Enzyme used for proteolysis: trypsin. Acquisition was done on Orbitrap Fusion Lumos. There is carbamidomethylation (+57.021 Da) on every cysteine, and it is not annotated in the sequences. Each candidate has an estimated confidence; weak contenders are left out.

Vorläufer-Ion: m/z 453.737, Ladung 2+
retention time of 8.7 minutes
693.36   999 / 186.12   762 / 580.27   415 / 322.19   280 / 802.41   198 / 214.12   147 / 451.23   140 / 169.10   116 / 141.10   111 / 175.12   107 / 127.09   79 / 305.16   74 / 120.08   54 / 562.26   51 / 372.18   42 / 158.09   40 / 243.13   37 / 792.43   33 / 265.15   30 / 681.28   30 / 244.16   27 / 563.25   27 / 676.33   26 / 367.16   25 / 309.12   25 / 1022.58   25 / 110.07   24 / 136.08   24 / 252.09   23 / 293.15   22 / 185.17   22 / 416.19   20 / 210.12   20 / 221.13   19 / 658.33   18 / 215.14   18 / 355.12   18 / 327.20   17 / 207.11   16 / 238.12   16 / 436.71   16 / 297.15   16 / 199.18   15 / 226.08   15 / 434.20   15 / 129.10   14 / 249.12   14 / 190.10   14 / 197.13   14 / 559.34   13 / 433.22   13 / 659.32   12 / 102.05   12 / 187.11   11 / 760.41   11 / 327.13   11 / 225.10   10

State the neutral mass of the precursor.
Neutral mass = 2 × (m/z − 1.00728) = 905.459 Da.

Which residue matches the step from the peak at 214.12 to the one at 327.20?
Gap: 113.08 | Match: leucine or isoleucine (L/I) | Residue mass: 113.08

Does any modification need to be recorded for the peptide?
None to report.

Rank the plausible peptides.
NVIEEFR [99%]

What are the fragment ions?
| m/z | ion |
|---|---|
| 102.05 | imm. E |
| 120.08 | imm. F |
| 158.09 | y1-NH3 |
| 175.12 | y1 |
| 186.12 | a2 |
| 214.12 | b2 |
| 215.14 | internal-IE-CO |
| 243.13 | internal-IE |
| 305.16 | y2-NH3 |
| 322.19 | y2 |
| 327.20 | b3 |
| 372.18 | internal-IEE |
| 433.22 | y3-H2O |
| 434.20 | y3-NH3 |
| 451.23 | y3 |
| 562.26 | y4-H2O |
| 563.25 | y4-NH3 |
| 580.27 | y4 |
| 676.33 | y5-NH3 |
| 693.36 | y5 |
| 792.43 | y6 |

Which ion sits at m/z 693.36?
The m/z 693.36 peak is y5, meaning the last 5 residues (IEEFR), charge 1+.

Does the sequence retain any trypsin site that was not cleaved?
No, none.

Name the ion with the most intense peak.
The peak at m/z 693.36 belongs to y5, i.e. the last 5 residues (IEEFR), charge 1+.